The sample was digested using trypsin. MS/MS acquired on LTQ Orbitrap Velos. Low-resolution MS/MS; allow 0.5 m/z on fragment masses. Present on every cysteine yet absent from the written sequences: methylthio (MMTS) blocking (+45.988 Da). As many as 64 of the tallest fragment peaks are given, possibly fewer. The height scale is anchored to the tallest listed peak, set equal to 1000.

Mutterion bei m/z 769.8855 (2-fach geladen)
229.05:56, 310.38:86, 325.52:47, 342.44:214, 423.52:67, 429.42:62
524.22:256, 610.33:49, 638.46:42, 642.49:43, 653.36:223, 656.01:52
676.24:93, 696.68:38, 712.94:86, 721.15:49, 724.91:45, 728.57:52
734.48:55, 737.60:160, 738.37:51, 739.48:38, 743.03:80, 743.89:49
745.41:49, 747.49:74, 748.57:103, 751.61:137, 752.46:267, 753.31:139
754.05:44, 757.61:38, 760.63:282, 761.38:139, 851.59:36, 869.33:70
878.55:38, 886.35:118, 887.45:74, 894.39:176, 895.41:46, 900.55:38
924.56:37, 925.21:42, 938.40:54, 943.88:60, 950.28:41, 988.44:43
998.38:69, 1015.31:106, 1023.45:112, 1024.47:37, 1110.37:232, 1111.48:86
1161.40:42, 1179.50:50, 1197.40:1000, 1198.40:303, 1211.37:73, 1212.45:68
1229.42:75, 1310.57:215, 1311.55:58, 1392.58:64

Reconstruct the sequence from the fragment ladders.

With a charge of 2+, the precursor at m/z 769.8855 amounts to 1537.756 Da as a neutral molecule.

y ions, from the C-terminus, starting at water plus a proton (19.018):
y2 310.38: +291.36 = a gap consistent with K/Q + Y
y4 524.22: +213.84 = a gap consistent with D + V, or L/I + T
y5 653.36: +129.14 = E
y7 894.39: +241.03 = a gap consistent with K/Q + L/I
y8 1023.45: +129.06 = E
y9 1110.37: +86.92 = S
y10 1197.40: +87.03 = S
y11 1310.57: +113.17 = L/I
Beyond the last y ion, up to the whole peptide (MH+): 228.19 = a gap consistent with D + L/I, or E + V, or M + P, or N + N

In the b series, reading runs from the N-terminus and begins at a proton (1.007):
b2 229.05: +228.04 = a gap consistent with D + L/I, or E + V, or M + P, or N + N
b? 886.35: +657.30 = residues not identified by this step
b? 1015.31: +128.96 = E
b? 1229.42: +214.11 = a gap consistent with D + V, or L/I + T
b? 1392.58: +163.16 = Y
Last b ion to MH+ minus water: 128.17 = K/Q

Partial sequence: [gap 228.04]LSSE[gap 241.03]E[gap 214.11]Y(K/Q). I and L are not distinguished.

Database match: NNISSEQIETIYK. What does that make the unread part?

Gap 228.04 -> NN (228.086)
Gap 241.03 -> QI (241.143)
Gap 214.11 -> TI (214.132)
Calculated mass 1537.762 Da; observed 1537.756 Da.

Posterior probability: 99%
Fragment assignments: {"b2": 229.05, "y2": 310.38, "y4": 524.22, "y5": 653.36, "y12(2+)": 712.94, "p-H2O(2+)": 760.63, "b8-NH3": 869.33, "b8": 886.35, "b8+i": 887.45, "y7": 894.39, "y7+i": 895.41, "b9-NH3": 998.38, "b9": 1015.31, "y8": 1023.45, "y8+i": 1024.47, "y9": 1110.37, "y9+i": 1111.48, "y10-H2O": 1179.50, "y10": 1197.40, "y10+i": 1198.40, "b11-H2O": 1211.37, "b11": 1229.42, "y11": 1310.57, "y11+i": 1311.55, "b12": 1392.58}